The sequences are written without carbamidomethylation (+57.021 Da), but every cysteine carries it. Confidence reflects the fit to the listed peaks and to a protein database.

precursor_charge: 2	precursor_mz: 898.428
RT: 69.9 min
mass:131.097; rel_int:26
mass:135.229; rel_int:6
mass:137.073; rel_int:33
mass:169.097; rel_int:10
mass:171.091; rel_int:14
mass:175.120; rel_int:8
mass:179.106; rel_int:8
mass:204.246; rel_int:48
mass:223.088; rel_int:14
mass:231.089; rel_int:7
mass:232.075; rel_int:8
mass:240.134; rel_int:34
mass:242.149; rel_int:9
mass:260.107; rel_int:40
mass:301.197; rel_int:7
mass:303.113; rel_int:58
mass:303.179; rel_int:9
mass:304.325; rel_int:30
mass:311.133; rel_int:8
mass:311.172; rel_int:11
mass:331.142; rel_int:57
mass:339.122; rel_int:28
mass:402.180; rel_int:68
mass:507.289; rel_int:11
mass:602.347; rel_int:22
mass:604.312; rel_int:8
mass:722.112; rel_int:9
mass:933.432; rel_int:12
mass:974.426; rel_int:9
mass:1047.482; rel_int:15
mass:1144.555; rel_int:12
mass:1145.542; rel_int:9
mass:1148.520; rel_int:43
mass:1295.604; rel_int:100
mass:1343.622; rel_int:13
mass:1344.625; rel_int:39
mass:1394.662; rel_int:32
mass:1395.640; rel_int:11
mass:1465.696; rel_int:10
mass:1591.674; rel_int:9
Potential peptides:
- VCAAVFTNSEDLWQR (very high)
PTMs: only the fixed ones
Formula: C78H118N22O25S
Calculated mass: 1794.8359 Da
Explained intensity: 54%
Bonds covered: 10 of 14
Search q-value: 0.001
Species: Anopheles gambiae
Measured neutral mass: 1794.841 Da
Stretches of unproven order: V1-C2, S9-D11, L12-W13
Fragment matches:
y1 175.12
y2 303.18
y4 602.35
y7 933.43
y8 1047.48
y9 1148.52
y10 1295.60
y11 1394.66
y12 1465.70
b2 260.11
b3 331.14
b4 402.18
int CA 232.08
int AAV 242.15
int CAA 303.11

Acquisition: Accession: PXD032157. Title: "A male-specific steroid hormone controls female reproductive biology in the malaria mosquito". The sample analysed here came from Anopheles gambiae str. PEST. Proteolytic enzyme: trypsin. The peptide ions were fragmented by HCD; the mass spectrometer was Q Exactive HF.